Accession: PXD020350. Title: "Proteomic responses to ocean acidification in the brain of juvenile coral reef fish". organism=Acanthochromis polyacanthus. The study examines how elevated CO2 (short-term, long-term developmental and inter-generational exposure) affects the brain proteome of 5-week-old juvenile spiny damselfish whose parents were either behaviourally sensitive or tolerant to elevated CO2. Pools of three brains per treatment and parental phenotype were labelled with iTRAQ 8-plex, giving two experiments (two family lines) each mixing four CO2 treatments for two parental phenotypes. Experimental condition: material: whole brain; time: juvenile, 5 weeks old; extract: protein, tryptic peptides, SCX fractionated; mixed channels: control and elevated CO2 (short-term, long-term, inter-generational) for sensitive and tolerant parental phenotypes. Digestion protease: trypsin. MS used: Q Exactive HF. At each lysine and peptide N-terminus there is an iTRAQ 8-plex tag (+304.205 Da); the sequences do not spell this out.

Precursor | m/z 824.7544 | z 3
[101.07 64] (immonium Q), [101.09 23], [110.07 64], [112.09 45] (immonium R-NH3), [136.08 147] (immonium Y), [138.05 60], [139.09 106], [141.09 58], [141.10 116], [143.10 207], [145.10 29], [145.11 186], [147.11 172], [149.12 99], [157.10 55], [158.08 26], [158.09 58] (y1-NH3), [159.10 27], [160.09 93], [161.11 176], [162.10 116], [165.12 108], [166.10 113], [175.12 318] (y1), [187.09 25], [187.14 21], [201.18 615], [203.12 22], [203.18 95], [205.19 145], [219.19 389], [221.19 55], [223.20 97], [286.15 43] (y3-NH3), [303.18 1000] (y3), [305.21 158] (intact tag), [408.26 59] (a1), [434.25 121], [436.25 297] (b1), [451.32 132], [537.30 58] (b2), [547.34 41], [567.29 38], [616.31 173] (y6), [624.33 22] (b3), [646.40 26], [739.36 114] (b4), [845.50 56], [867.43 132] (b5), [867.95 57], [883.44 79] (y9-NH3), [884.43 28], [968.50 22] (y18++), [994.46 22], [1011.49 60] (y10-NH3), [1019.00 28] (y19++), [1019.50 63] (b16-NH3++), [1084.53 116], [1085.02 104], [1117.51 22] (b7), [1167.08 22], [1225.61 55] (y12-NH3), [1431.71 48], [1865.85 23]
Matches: {"MTSDQYSLTIQGARPTDAGR": "90%"}
PTMs: only the fixed ones | Molecular formula: C96[13C]7H170N31[15N]O36S | Intensity explained: 42% | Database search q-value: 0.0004 | Protein: Immunoglobulin superfamily member 3 (A0A3Q1EDA5) | Position in protein: 920-939 | Organism: Acanthochromis polyacanthus | Residues the ladder does not order: Y6-S7, L8-R14, P15-D17, A18-G19